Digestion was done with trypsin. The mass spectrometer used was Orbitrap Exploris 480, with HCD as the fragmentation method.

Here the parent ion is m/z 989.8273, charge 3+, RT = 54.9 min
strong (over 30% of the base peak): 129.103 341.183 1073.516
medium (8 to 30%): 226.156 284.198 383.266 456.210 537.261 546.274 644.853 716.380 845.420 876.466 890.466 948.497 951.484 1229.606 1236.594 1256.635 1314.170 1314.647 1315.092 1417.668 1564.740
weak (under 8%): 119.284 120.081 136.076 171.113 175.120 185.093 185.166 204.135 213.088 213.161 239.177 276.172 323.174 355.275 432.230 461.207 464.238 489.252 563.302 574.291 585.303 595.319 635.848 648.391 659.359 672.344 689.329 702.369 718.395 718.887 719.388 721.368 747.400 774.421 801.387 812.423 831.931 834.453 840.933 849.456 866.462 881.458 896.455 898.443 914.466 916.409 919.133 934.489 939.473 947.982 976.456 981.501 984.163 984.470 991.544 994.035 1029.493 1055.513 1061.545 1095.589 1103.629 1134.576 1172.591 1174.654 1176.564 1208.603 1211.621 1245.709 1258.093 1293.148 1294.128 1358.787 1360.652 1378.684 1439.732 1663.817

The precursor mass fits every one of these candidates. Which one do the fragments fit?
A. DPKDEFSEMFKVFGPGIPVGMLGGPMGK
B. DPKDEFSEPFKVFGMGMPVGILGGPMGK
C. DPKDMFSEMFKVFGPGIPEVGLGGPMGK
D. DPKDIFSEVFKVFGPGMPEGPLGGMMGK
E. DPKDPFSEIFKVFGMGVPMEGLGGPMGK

Option E. Totals of matched b and y ions: 9 for A, 9 for B, 11 for C, 9 for D and 28 for E.

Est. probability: 0.99
Matched peaks:
204.135	y2
432.230	y4
489.252	y5
546.274	y6
659.359	y7
716.380	y8
845.420	y9
976.456	y10
1073.516	y11
537.261	y11++
1172.591	y12
1229.606	y13
1360.652	y14
1417.668	y15
1564.740	y16
1663.817	y17
896.455	y18++
1134.576	y22++
1256.635	y24++
919.133	y26+++
951.484	y27+++
213.088	b2
341.183	b3
456.210	b4
916.409	b8
1029.493	b9
1176.564	b10
702.369	b12++
898.443	b16++
947.982	b17++
129.103	y1-H2O
1055.513	y11-H2O
323.174	b3-H2O
939.473	b17-NH3++
185.093	a2
171.113	internal-GL
226.156	internal-PK
276.172	internal-FK
461.207	internal-PFSE
574.291	internal-PFSEI
585.303	internal-PKDPF
120.081	immonium F